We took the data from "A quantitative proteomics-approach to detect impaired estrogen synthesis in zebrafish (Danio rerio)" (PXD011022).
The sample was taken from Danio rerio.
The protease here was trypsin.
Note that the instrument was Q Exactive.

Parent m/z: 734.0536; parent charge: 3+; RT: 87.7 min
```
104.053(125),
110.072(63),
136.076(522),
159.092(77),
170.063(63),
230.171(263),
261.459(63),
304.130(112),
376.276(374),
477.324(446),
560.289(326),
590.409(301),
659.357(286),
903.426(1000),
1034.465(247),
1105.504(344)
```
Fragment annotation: 376.28 -> y1; 477.32 -> y2; 590.41 -> y3; 560.29 -> b3; 659.36 -> b4; 903.43 -> b6; 1034.47 -> b7; 1105.50 -> b8; 104.05 -> immonium M; 136.08 -> immonium Y; 230.17 -> cleaved tag
Best candidate: [TMT6plex]-TNDVEDMAYSAALLTK[TMT6plex]
Estimated probability: 0.99
Modified residues: a TMT 6/10/11-plex tag on the N-terminus and a TMT 6/10/11-plex tag on K16
Precursor error: -5.0 ppm
Backbone bonds with an ion: 8 of 15
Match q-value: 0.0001
Protein match: Apolipoprotein Bb, tandem duplicate 1 isoform X1 (apobb.1, A0A8M2B7H0)
Protein positions: 759-774
Organism: Danio rerio
Precursor neutral mass: 2199.139 Da
Order not shown by the fragments: T1-D3, E5-D6, Y9-L13